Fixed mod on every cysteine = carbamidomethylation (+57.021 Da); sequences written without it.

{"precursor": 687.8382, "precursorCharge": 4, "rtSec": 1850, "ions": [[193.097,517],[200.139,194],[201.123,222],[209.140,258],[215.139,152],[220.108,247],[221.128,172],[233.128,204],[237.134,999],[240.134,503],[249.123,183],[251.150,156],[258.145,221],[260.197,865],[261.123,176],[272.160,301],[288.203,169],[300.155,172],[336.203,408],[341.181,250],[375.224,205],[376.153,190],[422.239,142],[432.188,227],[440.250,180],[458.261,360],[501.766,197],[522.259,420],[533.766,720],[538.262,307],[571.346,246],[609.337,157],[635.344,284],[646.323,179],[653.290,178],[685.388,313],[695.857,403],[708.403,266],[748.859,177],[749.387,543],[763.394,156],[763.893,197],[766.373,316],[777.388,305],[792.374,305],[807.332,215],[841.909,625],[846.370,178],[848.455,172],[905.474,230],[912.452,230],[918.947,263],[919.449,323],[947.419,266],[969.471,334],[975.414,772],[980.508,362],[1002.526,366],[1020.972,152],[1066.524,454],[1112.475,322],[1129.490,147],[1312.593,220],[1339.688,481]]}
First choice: VSAISLHPDRGEAGYEPGYNIM[+15.9949]DLK [secure]
PTMs: oxidation on M22; Mass error: +0.4 ppm; Explained intensity: 51%; Bonds covered: 14 of 24; Observed mass: 2747.324 Da; Order not fixed by the main ion series: V1-A3, I4-S5, P8-G14, L24-K25
Peak annotations: b3-H2O (240.134), b3 (258.145), y2 (260.197), SAI internal (272.160), y3 (375.224), IM[+15.9949]D internal (376.153), PGYN internal (432.188), b5-H2O (440.250), b5 (458.261), y9-CH4SO²⁺ (501.766), y4 (522.259), y9²⁺ (533.766), b6 (571.346), y5 (635.344), y6-CH4SO (685.388), b14²⁺ (695.857), b7 (708.403), y6 (749.387), b15²⁺ (777.388), b16²⁺ (841.909), y7-CH4SO (848.455), y8-CH4SO (905.474), y7 (912.452), b18²⁺ (918.947), b18²⁺ isotope (919.449), y8 (969.471), y9-CH4SO (1002.526), y18²⁺ (1020.972), y9 (1066.524)
Further peaks fit a co-eluting peptide: VHVAEGKPYVTILDYAER, charge 3, m/z 687.37; its peaks: b2 (237.134), b3 (336.203), y4 (538.262), y5 (653.290), y6 (766.373), y8 (980.508), y11 (1339.688)

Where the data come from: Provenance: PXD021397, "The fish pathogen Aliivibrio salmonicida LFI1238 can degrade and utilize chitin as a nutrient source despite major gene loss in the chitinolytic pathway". Organism of origin: Aliivibrio salmonicida LFI1238. Sample conditions: strain: LFI1238; medium: minimal medium with 1% beta-chitin as sole carbon source; time: mid-exponential phase. Digestion: trypsin. Spectra were recorded on Q Exactive using HCD fragmentation.